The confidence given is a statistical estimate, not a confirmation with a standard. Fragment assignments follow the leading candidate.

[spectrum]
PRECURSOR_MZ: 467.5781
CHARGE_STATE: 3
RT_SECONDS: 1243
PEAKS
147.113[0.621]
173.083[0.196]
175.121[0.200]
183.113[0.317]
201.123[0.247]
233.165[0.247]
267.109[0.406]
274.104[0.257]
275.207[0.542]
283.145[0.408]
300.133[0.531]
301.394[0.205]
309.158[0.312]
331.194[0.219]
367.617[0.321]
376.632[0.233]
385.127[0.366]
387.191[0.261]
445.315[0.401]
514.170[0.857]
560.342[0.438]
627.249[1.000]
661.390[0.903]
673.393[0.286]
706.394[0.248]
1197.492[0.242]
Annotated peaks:
147.113: y1 +K
275.207: y2 +K
445.315: y4 +GL
560.342: y5 +D
661.390: y6 +T
331.194: y6++
385.127: b3 +SC[+57.0215]H
514.170: b4 +E
627.249: b5 +L
267.109: HE internal
274.104: TDG internal
Possible identities:
* SC[+57.0215]HELITDGLKK: very high
Modified residues: carbamidomethylation on C2

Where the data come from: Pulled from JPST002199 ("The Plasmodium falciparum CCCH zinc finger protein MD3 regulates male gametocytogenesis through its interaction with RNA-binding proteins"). Enzymatic digestion was performed using trypsin. Fragmented by HCD.